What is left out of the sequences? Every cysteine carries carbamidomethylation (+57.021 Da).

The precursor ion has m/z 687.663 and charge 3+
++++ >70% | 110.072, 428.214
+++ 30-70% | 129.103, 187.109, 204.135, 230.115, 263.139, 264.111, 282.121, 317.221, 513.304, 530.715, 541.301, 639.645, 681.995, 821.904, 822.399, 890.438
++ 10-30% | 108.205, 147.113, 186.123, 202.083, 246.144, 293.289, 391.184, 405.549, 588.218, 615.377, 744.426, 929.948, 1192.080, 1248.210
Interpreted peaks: 147.113: y1, 204.135: y2, 317.221: y3, 615.377: y7, 744.426: y8, 821.904: y17^2+, 890.438: y18^2+, 639.645: y19^3+, 282.121: b3, 530.715: b11^2+, 129.103: y1-18, 186.123: y2-18, 187.109: y2-17, 264.111: b3-18, 681.995: p-17^3+, 110.072: immonium H, 822.399: y17^2+ iso1
Assignment: SGHHGASSSHDEKEGAAVLGK
Confidence: 90%
Modified residues: none | Elemental formula: C84H133N29O32 | Theoretical neutral mass: 2059.9671 Da | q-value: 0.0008 | Residues whose order the peaks leave open: S1-G2, G5-D11, E12-K13, G15-V18

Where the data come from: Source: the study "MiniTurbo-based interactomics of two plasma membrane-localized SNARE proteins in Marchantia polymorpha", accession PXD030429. The biological material was derived from Marchantia polymorpha. Peptides were generated by digestion with trypsin. MS/MS on Q Exactive, fragmentation by HCD.